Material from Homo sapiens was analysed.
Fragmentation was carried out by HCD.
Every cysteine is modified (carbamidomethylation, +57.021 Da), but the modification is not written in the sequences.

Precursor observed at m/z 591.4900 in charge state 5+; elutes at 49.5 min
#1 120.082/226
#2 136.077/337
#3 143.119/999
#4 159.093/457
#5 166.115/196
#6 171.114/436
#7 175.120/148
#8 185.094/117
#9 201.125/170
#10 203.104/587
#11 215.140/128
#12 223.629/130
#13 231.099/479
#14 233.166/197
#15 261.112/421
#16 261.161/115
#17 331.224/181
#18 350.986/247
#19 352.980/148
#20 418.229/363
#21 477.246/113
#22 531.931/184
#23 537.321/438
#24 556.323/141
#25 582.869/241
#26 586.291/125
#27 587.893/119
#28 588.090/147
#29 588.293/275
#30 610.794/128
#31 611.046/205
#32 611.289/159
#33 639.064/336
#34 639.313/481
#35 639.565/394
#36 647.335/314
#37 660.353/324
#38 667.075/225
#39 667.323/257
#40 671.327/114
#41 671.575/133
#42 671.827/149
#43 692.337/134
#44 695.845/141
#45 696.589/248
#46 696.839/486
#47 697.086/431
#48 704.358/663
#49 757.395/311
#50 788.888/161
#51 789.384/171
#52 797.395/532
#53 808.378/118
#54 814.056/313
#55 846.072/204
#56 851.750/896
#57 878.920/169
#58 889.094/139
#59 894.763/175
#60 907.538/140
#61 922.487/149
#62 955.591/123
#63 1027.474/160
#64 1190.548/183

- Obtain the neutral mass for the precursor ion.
  2952.414 Da, i.e. (m/z − 1.00728) × 5.

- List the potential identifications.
  AVTELGRPDEEYWNSQKDFLEDRR - almost certain

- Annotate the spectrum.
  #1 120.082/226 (imm(F))
#2 136.077/337 (imm(Y))
#3 143.119/999 (a2)
#4 159.093/457 (imm(W))
#5 166.115/196 (y2^2)
#6 171.114/436 (b2)
#7 175.120/148 (y1)
#8 185.094/117 (?)
#9 201.125/170 (VT internal)
#10 203.104/587 (TE-CO internal)
#11 215.140/128 (?)
#12 223.629/130 (y3^2)
#13 231.099/479 (TE internal)
#14 233.166/197 (FL-CO internal)
#15 261.112/421 (?)
#16 261.161/115 (FL internal)
#17 331.224/181 (y2)
#18 350.986/247 (?)
#19 352.980/148 (?)
#20 418.229/363 (y6^2)
#21 477.246/113 (?)
#22 531.931/184 (y12^3)
#23 537.321/438 (?)
#24 556.323/141 (?)
#25 582.869/241 (?)
#26 586.291/125 (y13^3)
#27 587.893/119 (parent-H2O^5)
#28 588.090/147 (parent-NH3^5)
#29 588.293/275 (parent-NH3^5 M+1)
#30 610.794/128 (?)
#31 611.046/205 (?)
#32 611.289/159 (?)
#33 639.064/336 (?)
#34 639.313/481 (?)
#35 639.565/394 (?)
#36 647.335/314 (y10^2)
#37 660.353/324 (?)
#38 667.075/225 (?)
#39 667.323/257 (?)
#40 671.327/114 (?)
#41 671.575/133 (?)
#42 671.827/149 (b12-H2O^2)
#43 692.337/134 (?)
#44 695.845/141 (y11-NH3^2)
#45 696.589/248 (?)
#46 696.839/486 (?)
#47 697.086/431 (?)
#48 704.358/663 (y11^2)
#49 757.395/311 (?)
#50 788.888/161 (y12-NH3^2)
#51 789.384/171 (y12-NH3^2 M+1)
#52 797.395/532 (y12^2)
#53 808.378/118 (?)
#54 814.056/313 (y19^3)
#55 846.072/204 (?)
#56 851.750/896 (y20^3)
#57 878.920/169 (y13^2)
#58 889.094/139 (?)
#59 894.763/175 (y21^3)
#60 907.538/140 (?)
#61 922.487/149 (?)
#62 955.591/123 (?)
#63 1027.474/160 (?)
#64 1190.548/183 (?)

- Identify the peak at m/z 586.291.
  m/z 586.291, ion y13^3, the last 13 residues (YWNSQKDFLEDRR), charge 3+.

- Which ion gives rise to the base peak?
  The ion at m/z 143.119 is a2, corresponding to the first 2 residues (AV), charge 1+, minus CO.

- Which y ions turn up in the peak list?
  y1, y2, y3, y6, y10, y11, y12, y13, y19, y20 and y21.